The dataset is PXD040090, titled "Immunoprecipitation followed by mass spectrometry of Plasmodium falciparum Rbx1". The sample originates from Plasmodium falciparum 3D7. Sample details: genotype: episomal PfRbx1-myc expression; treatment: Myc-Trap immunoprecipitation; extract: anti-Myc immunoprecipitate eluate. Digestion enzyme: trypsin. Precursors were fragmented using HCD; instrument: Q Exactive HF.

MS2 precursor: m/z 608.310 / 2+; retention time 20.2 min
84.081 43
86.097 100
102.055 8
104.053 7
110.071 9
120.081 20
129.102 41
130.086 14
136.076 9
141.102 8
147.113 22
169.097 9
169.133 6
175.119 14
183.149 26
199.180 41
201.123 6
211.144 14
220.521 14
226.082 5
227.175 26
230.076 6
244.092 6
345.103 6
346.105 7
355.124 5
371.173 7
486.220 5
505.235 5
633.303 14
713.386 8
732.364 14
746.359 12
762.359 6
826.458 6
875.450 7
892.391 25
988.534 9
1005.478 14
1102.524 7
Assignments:
  175.12 y1 +R
  505.24 y4 +ESN
  732.36 y6 +VQ
  892.39 y7 +C[+57.0215]
  1005.48 y8 +L
  1102.52 y9 +P
  211.14 b2 +IP
  183.15 a2
  371.17 internal PLC[+57.0215]
  86.10 imm. L/I
  102.06 imm. E
Putative peptide: IPLC[+57.0215]VQESNR
Certainty: very strong
Mods: carbamidomethylation on C4; Formula: C50H86N16O17S; Backbone bonds with an ion: 6 of 9; From protein: Inner membrane complex protein (PF3D7_1345600, A0A5K1K8Y1); Position in protein: 177-186; Stretches of unproven order: V5-Q6, E7-N9